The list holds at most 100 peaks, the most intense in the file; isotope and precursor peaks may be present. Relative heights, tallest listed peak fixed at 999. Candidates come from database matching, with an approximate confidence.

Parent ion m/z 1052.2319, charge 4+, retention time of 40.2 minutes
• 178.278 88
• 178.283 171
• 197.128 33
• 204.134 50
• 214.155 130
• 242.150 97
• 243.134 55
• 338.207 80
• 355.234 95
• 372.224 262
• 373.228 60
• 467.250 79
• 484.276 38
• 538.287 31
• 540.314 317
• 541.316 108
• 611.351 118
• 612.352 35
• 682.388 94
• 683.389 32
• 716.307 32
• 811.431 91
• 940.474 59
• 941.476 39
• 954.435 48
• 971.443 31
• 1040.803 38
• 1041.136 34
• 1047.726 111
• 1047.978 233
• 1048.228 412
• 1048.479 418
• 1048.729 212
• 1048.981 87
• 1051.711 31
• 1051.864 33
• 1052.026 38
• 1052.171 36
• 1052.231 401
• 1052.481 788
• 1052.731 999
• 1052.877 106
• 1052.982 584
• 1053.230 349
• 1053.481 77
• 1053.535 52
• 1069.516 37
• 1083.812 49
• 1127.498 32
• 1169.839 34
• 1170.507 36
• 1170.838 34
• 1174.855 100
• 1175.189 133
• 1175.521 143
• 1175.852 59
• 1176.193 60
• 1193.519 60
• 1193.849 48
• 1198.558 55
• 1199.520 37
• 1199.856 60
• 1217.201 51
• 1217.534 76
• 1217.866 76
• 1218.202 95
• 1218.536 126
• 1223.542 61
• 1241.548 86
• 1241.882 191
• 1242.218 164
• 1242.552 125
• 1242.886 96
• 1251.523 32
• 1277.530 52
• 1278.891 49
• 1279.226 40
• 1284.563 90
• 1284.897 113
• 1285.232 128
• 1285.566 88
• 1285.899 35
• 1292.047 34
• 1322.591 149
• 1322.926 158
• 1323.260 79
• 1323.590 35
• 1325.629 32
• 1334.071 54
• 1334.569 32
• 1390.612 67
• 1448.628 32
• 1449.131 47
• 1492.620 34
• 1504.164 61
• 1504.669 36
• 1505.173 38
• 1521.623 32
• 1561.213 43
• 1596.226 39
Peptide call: QLLEAESEDAIIDIINQHDKDDDEEEEEEEAAPAPAGK
Chance of being right: 90%
Not ruled out: none
Modified residues: none
Chemical formula: C175H273N45O75
Calculated mass: 4204.8932 Da
Error: +1.3 ppm
Share of listed intensity explained: 71%
Bonds covered: 16 of 37
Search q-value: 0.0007
Protein: PTS system fructose-specific EIIABC component (fruA, P71012)
Protein's organism: Bacillus subtilis
Measured neutral mass: 4204.898 Da
What each peak is:
204.134 y(2)
214.155 a(2)
242.150 b(2)
243.134 LE internal
338.207 b(3)-NH3
355.234 b(3)
372.224 y(4)
373.228 y(4) iso1
467.250 b(4)-NH3
484.276 b(4)
538.287 b(5)-NH3
540.314 y(6)
541.316 y(6) iso1
611.351 y(7)
612.352 y(7) iso1
682.388 y(8)
683.389 y(8) iso1
811.431 y(9)
940.474 y(10)
941.476 y(10) iso1
1040.803 y(28)³⁺
1041.136 y(28)³⁺ iso1
1047.726 precursor-H2O⁴⁺
1047.978 precursor-NH3⁴⁺
1048.228 precursor-NH3⁴⁺ iso1
1048.479 precursor-NH3⁴⁺ iso2
1048.729 precursor-NH3⁴⁺ iso3
1052.231 precursor⁴⁺
1052.481 precursor⁴⁺ iso1
1052.731 precursor⁴⁺ iso2
1052.982 precursor⁴⁺ iso3
1069.516 y(11)
1174.855 y(32)³⁺
1175.189 y(32)³⁺ iso1
1175.521 y(32)³⁺ iso2
1175.852 y(32)³⁺ iso3
1198.558 y(12)
1241.548 y(34)³⁺
1241.882 y(34)³⁺ iso1
1242.218 y(34)³⁺ iso2
1242.552 y(34)³⁺ iso3
1278.891 b(34)³⁺
1279.226 b(34)³⁺ iso1
1284.563 y(35)³⁺
1284.897 y(35)³⁺ iso1
1285.232 y(35)³⁺ iso2
1285.566 y(35)³⁺ iso3
1504.164 y(27)²⁺
1504.669 y(27)²⁺ iso1
1505.173 y(27)²⁺ iso2
1596.226 y(29)²⁺

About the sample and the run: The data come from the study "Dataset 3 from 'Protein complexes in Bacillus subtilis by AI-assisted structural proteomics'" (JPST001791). The specimen is from Bacillus subtilis subsp. subtilis str. 168. Sample details: strain: 168; material: cells, soluble proteome; treatment: in-cell crosslinking with DSSO; extract: crosslinked peptides enriched by cation exchange and size exclusion chromatography. Proteins were digested with trypsin. Instrument used: Orbitrap Fusion Lumos.